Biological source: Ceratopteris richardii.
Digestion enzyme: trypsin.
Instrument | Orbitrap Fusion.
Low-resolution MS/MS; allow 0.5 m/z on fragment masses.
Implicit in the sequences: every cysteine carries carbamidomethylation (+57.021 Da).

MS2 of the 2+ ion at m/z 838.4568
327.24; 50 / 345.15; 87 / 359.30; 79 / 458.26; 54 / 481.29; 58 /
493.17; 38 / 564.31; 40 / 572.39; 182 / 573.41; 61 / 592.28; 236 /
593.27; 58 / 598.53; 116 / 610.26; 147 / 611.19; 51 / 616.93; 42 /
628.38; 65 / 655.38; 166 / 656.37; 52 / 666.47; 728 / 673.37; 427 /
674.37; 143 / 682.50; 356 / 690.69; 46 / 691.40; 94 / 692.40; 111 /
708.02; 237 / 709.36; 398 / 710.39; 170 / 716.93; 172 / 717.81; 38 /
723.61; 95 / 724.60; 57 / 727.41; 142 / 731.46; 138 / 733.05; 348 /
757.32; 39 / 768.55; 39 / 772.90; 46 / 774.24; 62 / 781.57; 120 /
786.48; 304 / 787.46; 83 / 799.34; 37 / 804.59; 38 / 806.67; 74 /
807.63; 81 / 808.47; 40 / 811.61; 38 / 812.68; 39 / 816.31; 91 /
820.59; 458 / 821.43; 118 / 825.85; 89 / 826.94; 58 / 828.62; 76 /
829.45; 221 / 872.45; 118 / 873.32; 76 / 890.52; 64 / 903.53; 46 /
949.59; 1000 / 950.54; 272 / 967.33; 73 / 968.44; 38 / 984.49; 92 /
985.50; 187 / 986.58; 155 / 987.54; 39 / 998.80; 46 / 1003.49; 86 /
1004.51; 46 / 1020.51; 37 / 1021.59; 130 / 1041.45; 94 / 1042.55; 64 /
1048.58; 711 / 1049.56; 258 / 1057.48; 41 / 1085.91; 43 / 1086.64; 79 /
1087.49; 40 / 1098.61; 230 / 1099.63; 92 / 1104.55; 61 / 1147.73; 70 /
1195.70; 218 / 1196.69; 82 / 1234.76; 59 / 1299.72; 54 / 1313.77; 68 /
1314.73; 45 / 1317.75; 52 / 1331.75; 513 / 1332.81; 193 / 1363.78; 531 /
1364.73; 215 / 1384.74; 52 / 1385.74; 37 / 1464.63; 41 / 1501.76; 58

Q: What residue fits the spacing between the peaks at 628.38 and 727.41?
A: The gap is 99.03, which matches valine (V), residue mass 99.07.

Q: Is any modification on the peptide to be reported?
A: None to report.

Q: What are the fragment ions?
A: y4 458.26; y5 +N 572.39; y6 +T 673.37; y7 +I 786.48; y8 +Y 949.59; y9 +V 1048.58; y10 +V 1147.73; y11 +S 1234.76; y12 +P 1331.75; y12++ 666.47; y13++ +T 716.93; b6 628.38; b7 +V 727.41; b8 +Y 890.52; b9 +I 1003.49; b10 +T 1104.55; b14 1501.76; y6-H2O 655.38; y7-H2O 768.55; y13-H2O++ 708.02; b6-H2O 610.26; b7-H2O 709.36; b8-H2O 872.45; b9-H2O 985.50; b10-H2O 1086.64; b13-H2O 1384.74; b3 or y3 345.15; parent-H2O++ 829.45; y5 isotope 573.41; y6 isotope 674.37; b7-H2O isotope 710.39; y7 isotope 787.46; y8 isotope 950.54; b9 isotope 1004.51; y9 isotope 1049.56; y12 isotope 1332.81

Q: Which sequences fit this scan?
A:
1) ENTPSVVYITNLAVR - 99%